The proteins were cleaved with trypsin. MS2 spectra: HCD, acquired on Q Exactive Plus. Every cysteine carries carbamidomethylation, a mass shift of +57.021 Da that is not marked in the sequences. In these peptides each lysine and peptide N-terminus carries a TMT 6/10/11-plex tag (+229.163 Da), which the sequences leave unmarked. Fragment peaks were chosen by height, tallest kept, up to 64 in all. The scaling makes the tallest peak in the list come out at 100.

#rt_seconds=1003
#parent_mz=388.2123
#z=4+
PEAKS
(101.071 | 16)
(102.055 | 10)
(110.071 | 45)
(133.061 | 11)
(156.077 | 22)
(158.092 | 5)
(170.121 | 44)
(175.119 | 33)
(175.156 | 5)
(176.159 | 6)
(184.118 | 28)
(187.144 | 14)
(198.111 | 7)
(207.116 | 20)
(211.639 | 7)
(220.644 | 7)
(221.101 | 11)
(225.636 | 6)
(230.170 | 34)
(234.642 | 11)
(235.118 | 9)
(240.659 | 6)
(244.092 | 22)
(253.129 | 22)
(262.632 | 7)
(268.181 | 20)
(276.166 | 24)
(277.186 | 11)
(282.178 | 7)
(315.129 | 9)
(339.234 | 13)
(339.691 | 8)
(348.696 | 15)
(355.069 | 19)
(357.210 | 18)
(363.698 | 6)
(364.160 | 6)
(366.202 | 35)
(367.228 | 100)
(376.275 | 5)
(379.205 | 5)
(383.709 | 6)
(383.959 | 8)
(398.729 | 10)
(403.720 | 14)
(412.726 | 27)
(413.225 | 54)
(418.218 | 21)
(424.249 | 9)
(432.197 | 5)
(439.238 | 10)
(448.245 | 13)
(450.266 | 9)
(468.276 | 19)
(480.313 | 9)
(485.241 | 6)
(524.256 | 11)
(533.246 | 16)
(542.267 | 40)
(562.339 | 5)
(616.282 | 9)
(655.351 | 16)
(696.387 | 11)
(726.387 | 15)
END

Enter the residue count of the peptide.
Length: 11 residues.

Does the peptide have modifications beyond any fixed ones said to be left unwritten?
No modification to report.

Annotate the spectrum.
101.071 (Imm-Q); 102.055 (Imm-E); 110.071 (Imm-H); 158.092 (y1-NH3); 175.119 (y1); 184.118 (b1++); 198.111 (y3-H2O++); 207.116 (y3++); 225.636 (b2-H2O++); 230.170 (cleaved tag); 234.642 (b2++); 244.092 (internal DQ); 262.632 (y4-H2O++); 276.166 (y2); 282.178 (b3-H2O++); 315.129 (internal DQA); 339.234 (a1); 339.691 (b4-H2O++); 348.696 (b4++); 363.698 (y6++); 367.228 (b1); 383.709 (p-H2O++++); 383.959 (p-NH3++++); 403.720 (b5-H2O++); 412.726 (b5++); 413.225 (y3); 439.238 (b6-H2O++); 448.245 (b6++); 450.266 (b2-H2O); 468.276 (b2); 485.241 (y8++); 524.256 (y4-H2O); 542.267 (y4); 655.351 (y5); 696.387 (b4); 726.387 (y6)

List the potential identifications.
HTLDQALEHTR
Estimated probability: 99%
Next best: none close

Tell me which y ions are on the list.
y1, y2, y3, y4, y5, y6 and y8.